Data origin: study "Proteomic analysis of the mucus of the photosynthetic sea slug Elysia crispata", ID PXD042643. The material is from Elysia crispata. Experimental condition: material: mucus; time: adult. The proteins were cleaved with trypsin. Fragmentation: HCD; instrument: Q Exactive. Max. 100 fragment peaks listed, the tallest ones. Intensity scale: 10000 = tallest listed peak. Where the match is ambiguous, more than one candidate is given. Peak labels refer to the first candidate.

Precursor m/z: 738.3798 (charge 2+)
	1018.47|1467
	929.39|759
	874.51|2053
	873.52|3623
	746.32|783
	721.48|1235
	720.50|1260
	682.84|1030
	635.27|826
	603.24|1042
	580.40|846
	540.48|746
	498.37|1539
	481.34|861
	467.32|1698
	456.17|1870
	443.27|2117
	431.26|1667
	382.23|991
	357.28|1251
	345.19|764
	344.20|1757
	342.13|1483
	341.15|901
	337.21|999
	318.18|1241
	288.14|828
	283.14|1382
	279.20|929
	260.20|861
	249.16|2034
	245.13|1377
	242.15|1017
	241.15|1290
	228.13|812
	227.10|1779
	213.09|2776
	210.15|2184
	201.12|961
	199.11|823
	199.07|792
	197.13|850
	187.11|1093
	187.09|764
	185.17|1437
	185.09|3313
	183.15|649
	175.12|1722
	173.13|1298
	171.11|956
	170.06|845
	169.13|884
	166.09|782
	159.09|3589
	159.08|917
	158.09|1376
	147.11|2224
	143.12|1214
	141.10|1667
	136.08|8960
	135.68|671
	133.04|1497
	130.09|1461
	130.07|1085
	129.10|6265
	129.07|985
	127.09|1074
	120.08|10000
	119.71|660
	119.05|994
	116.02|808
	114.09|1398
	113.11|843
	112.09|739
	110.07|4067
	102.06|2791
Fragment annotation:
147.11,y1 +K
318.18,y3 +GN
431.26,y4 +I
873.52,y8
213.09,b2 +DP
342.13,b3 +E
456.17,b4 +N
603.24,b5 +F
129.10,y1-H2O
130.09,y1-NH3
185.09,a2
341.15,internal-PEN
344.20,internal-PFV
443.27,internal-PFVV
102.06,immonium E
120.08,immonium F
Peptide call: DPENFPFVVIGNK, probability 99%
PTMs: none | Theoretical neutral mass: 1474.7456 Da | Mass error: -0.4 ppm | Bonds covered: 7 of 12 | Neutral mass: 1474.745 Da